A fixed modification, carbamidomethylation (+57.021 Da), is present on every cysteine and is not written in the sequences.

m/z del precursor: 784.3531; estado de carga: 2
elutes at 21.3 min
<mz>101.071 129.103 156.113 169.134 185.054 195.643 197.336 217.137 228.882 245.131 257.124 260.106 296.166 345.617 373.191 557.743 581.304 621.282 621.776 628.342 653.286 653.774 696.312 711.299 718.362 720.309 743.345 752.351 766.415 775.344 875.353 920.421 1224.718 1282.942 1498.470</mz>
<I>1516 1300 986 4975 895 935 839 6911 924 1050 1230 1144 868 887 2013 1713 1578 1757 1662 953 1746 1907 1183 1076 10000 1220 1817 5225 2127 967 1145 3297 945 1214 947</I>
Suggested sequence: IMQQM(ox)SDHRYDK
How sure: near certain, 99%
Alternative assignments: none
Monoisotopic mass: 1566.6919 Da
Precursor mass error: -0.2 ppm
Explained intensity: 57%
Backbone bonds with an ion: 6 of 11
From protein: N(G),N(G)-dimethylarginine dimethylaminohydrolase 1 (DDAH1, O94760)
Protein positions: 200-211
Organism: Homo sapiens
Measured neutral mass: 1566.692 Da
Matched peaks: 718.362 y5 | 217.137 a2 | 752.351 precursor-CH4SO^2 | 920.421 y7 | 373.191 b3 | 653.286 y10-H2O^2 | 581.304 y4 | 101.071 imm(Q) | 129.103 y1-H2O | 257.124 int. QQ | 260.106 int. MQ | 711.299 b11^2 | 245.131 b2 | 775.344 precursor-H2O^2

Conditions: The origin of the sample is Homo sapiens. Experimental condition: run type: fraction series; material: kidney cortex biopsy, pooled; fraction: gel slice 16. Proteins were proteolysed with trypsin. Acquisition was done on Q Exactive HF.